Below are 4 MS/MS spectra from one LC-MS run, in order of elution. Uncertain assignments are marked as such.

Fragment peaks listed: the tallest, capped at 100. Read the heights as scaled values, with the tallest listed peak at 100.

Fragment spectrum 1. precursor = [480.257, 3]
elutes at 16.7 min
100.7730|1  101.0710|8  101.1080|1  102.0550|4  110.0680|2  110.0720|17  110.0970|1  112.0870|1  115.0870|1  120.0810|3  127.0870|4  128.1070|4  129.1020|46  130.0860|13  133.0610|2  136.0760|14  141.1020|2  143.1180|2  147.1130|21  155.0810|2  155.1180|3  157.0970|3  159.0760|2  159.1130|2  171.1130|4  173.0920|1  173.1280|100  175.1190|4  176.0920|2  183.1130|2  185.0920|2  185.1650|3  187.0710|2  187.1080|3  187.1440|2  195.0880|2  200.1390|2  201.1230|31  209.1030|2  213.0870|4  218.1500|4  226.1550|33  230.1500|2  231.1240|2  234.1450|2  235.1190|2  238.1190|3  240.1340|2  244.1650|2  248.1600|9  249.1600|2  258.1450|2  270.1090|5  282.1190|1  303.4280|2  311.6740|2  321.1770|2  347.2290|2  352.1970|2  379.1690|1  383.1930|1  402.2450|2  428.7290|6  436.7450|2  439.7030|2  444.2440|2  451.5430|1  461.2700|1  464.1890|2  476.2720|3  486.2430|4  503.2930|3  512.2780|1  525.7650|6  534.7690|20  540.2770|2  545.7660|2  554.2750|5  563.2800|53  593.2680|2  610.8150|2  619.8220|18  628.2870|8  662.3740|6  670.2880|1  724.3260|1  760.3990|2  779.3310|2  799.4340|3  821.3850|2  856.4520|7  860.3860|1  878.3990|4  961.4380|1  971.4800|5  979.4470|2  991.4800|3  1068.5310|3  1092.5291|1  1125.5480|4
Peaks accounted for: 173.1280 a2, 563.2800 y10^2+, 129.1020 y1-H2O, 201.1230 b2, 147.1130 y1, 534.7690 y9^2+, 619.8220 y11^2+, 110.0720 H immonium, 130.0860 y1-NH3, 248.1600 y2, 856.4520 y7, 525.7650 y9-H2O^2+, 428.7290 y7^2+, 662.3740 y5, 554.2750 y10-H2O^2+, 971.4800 y8, 270.1090 int GPD, 1125.5480 y10, 486.2430 y8^2+, 127.0870 int GP-CO, 171.1130 int IG, 102.0550 E immonium, 213.0870 int PD, 1068.5310 y9, 476.2720 y4, 799.4340 y6, 610.8150 y11-H2O^2+, 155.0810 int GP, 230.1500 y2-H2O, 593.2680 int PDGHK[+58.0055], 195.0880 int GH, 185.0920 int PD-CO, 347.2290 y3, 183.1130 b2-H2O, 143.1180 int IG-CO, 101.1080 K immonium, 383.1930 int IGPD, 1092.5291 b10
Proposed peptide: TVIGPDGHK[+58.0055]EVTK (prob. 0.75)

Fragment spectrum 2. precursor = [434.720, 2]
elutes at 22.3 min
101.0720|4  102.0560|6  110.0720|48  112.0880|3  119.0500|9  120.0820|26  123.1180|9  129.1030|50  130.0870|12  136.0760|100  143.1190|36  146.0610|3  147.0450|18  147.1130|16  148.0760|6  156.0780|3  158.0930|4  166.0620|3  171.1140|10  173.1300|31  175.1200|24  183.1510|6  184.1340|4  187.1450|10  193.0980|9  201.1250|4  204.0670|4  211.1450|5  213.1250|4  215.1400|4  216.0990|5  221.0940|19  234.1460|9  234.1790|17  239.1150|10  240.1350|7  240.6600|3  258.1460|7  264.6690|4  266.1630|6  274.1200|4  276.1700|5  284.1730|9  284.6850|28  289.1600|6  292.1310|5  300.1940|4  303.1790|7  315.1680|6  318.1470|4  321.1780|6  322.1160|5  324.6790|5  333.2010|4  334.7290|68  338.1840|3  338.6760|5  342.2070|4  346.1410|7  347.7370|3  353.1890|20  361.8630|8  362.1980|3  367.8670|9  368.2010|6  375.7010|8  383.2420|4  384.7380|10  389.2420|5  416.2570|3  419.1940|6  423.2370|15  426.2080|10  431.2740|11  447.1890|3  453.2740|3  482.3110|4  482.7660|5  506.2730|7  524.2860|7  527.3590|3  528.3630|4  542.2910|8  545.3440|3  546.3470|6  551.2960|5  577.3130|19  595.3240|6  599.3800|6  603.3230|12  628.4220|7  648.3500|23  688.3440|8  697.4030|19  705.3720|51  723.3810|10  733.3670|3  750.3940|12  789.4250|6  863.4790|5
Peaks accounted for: no ion series assigned
Proposed peptide: not identified

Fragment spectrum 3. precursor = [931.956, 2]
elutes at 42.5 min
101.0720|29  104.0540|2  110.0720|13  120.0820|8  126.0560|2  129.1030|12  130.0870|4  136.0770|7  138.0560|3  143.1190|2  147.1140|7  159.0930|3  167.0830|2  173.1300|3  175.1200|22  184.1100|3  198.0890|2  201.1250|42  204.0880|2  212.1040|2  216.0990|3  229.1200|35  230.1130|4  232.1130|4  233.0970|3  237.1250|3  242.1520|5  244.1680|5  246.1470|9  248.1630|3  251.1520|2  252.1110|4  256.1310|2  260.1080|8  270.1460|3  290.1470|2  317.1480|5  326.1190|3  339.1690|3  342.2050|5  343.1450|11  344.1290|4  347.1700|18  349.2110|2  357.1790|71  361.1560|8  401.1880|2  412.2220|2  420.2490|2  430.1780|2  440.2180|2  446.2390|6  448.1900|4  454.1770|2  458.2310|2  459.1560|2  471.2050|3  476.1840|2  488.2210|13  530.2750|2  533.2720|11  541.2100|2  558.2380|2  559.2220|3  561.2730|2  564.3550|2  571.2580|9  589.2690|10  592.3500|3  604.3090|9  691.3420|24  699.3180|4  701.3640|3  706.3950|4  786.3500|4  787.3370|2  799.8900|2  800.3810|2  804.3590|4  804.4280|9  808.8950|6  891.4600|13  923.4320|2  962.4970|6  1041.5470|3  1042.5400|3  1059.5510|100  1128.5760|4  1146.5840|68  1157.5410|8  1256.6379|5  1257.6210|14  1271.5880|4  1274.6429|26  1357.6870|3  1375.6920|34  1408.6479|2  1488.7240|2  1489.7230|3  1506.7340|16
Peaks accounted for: 201.1250 a2, 229.1200 b2, 110.0720 H immonium, 129.1030 y1-H2O, 120.0820 F immonium, 1157.5410 y10, 147.1140 y1, 342.2050 b3, 130.0870 y1-NH3, 706.3950 b6, 1271.5880 y11, 592.3500 b5, 248.1630 y2, 564.3550 a5, 349.2110 y3, 1408.6479 y12, 420.2490 y4
Proposed peptide: VELLHNPAFC[+119.0041]SLATTK (prob. 0.65)

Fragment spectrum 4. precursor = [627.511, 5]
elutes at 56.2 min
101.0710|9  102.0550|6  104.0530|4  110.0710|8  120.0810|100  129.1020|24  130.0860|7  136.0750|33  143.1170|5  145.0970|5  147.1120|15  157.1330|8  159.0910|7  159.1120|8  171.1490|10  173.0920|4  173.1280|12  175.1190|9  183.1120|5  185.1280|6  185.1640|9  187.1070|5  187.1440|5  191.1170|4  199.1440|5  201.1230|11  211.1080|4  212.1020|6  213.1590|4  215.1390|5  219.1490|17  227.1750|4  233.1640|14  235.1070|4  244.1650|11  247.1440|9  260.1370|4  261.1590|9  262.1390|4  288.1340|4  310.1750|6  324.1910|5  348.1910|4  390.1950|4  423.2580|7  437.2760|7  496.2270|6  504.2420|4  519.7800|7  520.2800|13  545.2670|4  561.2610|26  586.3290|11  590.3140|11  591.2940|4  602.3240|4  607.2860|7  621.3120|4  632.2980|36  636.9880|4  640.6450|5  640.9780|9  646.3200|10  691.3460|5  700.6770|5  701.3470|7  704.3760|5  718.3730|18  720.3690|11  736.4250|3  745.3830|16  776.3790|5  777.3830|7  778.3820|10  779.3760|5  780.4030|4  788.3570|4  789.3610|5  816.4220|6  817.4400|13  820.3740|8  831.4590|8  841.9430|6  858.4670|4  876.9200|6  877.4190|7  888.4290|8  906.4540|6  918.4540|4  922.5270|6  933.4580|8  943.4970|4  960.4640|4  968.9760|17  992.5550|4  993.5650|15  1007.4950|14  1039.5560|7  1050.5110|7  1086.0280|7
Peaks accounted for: 120.0810 F immonium, 632.2980 y6, 136.0750 Y immonium, 561.2610 y5, 129.1020 y1-H2O, 968.9760 b18^2+, 745.3830 y7, 147.1120 y1, 646.3200 b18^3+, 101.0710 Q immonium, 110.0710 H immonium, 820.3740 b15^2+, 933.4580 b17^2+, 877.4190 b16^2+ 13C, 130.0860 y1-NH3, 1086.0280 b20^2+, 1050.5110 b19^2+, 816.4220 y8, 876.9200 b16^2+, 102.0550 E immonium, 145.0970 a2, 700.6770 b19^3+, 960.4640 b18-NH3^2+, 173.0920 b2, 348.1910 int LAY, 390.1950 y3, 262.1390 y2, 504.2420 y4
Proposed peptide: TAQEGDHGSHVYTK[+57.0215]ALLAYAFALAGNQDK (prob. 0.25) / TAQEGDH[+57.0215]GSHVYTKALLAYAFALAGNQDK (prob. 0.20) / TAQEGDHGSH[+57.0215]VYTKALLAYAFALAGNQDK (prob. 0.20)
Positional isomers that this scan does not fully resolve.

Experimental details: The study covers Homo sapiens and Mycobacterium tuberculosis H37Rv. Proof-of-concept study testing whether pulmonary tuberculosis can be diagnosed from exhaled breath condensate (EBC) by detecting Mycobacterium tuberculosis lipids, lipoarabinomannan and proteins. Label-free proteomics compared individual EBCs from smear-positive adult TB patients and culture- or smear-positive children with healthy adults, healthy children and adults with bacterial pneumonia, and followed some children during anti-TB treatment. Sample details: material: exhaled breath condensate; extract: total protein, trypsin digest. Enzyme used for proteolysis: trypsin. Tandem mass spectra were obtained on Q Exactive HF-X.